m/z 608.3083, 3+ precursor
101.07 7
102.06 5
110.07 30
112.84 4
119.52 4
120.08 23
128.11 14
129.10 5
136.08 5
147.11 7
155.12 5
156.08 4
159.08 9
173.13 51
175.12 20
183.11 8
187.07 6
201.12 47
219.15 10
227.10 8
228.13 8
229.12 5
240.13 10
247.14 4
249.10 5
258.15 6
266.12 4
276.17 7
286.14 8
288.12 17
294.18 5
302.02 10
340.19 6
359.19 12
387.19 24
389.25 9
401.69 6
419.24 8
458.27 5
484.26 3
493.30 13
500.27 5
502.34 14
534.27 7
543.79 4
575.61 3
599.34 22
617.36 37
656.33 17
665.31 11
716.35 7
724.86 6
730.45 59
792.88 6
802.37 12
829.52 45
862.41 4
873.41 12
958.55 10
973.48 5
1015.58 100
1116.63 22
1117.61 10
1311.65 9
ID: VFQHPEIVAHMDLMR - firm, 99%
Modifications: none
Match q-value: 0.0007
Species: Homo sapiens
Measured neutral mass: 1821.903 Da
Cleavage: one end was not made by the enzyme
Residues whose order the peaks leave open: V1-F2, P5-V8, L13-M14
Fragment assignments: immonium Q (101.07), immonium E (102.06), immonium H (110.07), immonium F (120.08), y1 (175.12), a2 (219.15), b2 (247.14), int(PEI) (340.19), y6 2+ (401.69), y3 (419.24), y4 (534.27), y11 2+ (656.33), y5 (665.31), y12-NH3 2+ (716.35), y12 2+ (724.86), y6 (802.37), y7 (873.41), y11 (1311.65)

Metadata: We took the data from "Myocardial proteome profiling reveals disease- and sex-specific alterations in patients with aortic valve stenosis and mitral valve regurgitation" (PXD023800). Sampled organism(s): Homo sapiens. Conditions of this sample: run type: pooled QC; method: Q Exactive HF-X, label-free data-dependent acquisition, unfractionated. The digestion used trypsin. The peptide ions were fragmented by HCD.